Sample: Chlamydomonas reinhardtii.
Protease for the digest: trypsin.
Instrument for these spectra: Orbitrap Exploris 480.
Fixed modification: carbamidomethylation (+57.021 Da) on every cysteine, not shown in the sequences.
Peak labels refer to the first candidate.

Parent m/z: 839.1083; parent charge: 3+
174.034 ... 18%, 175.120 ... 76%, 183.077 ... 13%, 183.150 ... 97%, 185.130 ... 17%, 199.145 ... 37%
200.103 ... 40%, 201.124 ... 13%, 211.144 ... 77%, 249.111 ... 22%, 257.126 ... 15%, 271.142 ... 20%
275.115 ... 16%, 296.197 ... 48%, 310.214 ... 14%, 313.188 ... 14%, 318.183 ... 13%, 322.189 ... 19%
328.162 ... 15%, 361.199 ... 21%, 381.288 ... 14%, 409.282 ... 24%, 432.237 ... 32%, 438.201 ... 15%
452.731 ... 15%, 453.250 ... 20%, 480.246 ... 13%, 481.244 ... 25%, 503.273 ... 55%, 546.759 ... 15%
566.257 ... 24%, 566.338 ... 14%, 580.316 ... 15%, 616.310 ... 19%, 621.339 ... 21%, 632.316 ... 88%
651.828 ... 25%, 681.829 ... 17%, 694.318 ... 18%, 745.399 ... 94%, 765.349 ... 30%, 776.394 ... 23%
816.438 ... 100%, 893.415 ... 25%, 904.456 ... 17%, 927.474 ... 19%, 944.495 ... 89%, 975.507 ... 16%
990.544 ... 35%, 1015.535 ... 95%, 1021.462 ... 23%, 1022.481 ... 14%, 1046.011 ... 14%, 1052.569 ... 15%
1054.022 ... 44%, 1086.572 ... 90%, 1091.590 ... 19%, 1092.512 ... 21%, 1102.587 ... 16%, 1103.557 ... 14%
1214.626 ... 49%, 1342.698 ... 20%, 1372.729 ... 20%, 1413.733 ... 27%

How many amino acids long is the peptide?
24 residues.

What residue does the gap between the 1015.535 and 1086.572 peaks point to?
The match is alanine (A): gap 71.037, residue mass 71.037.

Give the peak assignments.
175.120: y1 +R
361.199: y2 +W
432.237: y3 +A
503.273: y4 +A
632.316: y5 +E
745.399: y6 +I
816.438: y7 +A
944.495: y8 +Q
1015.535: y9 +A
1086.572: y10 +A
1214.626: y11 +Q
1342.698: y12 +Q
1413.733: y13 +A
1054.022: y20^2+
199.145: b2 +VV
296.197: b3 +P
409.282: b4 +I
1102.587: b11
927.474: y8-NH3
381.288: a4
183.150: internal-PI-CO
185.130: internal-AI
200.103: internal-AQ
211.144: internal-PI
257.126: internal-QQ
271.142: internal-QAA
310.214: internal-VPI
313.188: internal-QAI
328.162: internal-AQQ
438.201: internal-PDGPA
480.246: internal-PIPDG
566.257: internal-PDGPAQ

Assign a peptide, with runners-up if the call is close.
1. VVPIPDGPAQQAQQAAQAIEAAWR [99%]

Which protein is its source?
Uncharacterized protein (CHLRE_06g281800v5, A8J230), residues 46 to 69.